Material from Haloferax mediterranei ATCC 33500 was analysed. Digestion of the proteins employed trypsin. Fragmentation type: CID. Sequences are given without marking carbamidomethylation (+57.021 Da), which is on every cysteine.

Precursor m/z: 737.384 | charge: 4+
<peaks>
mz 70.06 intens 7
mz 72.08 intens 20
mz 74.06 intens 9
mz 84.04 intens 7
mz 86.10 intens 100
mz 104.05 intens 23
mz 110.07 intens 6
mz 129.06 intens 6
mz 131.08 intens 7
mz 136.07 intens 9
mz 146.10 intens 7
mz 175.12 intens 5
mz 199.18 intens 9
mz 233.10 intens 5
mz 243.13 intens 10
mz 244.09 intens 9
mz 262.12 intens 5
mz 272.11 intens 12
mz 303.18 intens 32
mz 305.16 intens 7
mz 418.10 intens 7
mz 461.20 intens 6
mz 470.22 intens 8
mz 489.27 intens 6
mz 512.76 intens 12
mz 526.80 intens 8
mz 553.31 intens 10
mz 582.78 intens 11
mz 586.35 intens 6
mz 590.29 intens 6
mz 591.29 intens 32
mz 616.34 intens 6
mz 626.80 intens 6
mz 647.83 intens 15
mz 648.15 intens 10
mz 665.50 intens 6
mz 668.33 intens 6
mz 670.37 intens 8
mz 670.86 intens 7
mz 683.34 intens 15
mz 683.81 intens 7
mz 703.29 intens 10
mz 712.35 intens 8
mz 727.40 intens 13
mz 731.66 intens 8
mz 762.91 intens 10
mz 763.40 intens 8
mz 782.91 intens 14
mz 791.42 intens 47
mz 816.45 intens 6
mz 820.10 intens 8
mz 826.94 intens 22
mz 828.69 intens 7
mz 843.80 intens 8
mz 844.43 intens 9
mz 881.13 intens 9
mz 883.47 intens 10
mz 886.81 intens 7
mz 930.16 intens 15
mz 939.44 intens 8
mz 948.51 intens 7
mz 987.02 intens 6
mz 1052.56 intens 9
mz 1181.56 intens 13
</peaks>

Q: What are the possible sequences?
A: GTMQAIEHALELAGANSTVHVLSVVDQR (almost certain)

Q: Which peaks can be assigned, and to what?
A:
| m/z | ion |
|---|---|
| 72.08 | immonium V |
| 74.06 | immonium T |
| 84.04 | immonium E-H2O |
| 86.10 | immonium L/I |
| 104.05 | immonium M |
| 110.07 | immonium H |
| 129.06 | AG internal |
| 131.08 | a2+ |
| 175.12 | y1+ |
| 233.10 | TM internal |
| 244.09 | DQ internal |
| 262.12 | a3+ |
| 272.11 | b3-H2O+ |
| 303.18 | y2+ |
| 470.22 | b9++ |
| 526.80 | y9++ |
| 582.78 | b11-NH3++ |
| 591.29 | b11++ |
| 616.34 | y5+ |
| 647.83 | b12++ |
| 670.37 | y12++ |
| 683.34 | b13++ |
| 727.40 | y13++ |
| 762.91 | y14++ |
| 782.91 | y15-NH3++ |
| 791.42 | y15++ |
| 816.45 | y7+ |
| 820.10 | y23+++ |
| 826.94 | y16++ |
| 843.80 | y24+++ |
| 883.47 | y17++ |
| 930.16 | y26+++ |
| 939.44 | b9+ |
| 1181.56 | b11+ |

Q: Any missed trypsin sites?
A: Missed cleavages: none.

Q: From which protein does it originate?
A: Universal stress protein (usp26, I3R3K0), residues 14 to 41.

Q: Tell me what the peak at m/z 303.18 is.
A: That's y2+ at m/z 303.18, in other words the last 2 residues (QR), charge 1+.

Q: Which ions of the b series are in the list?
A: b9, b11, b12 and b13.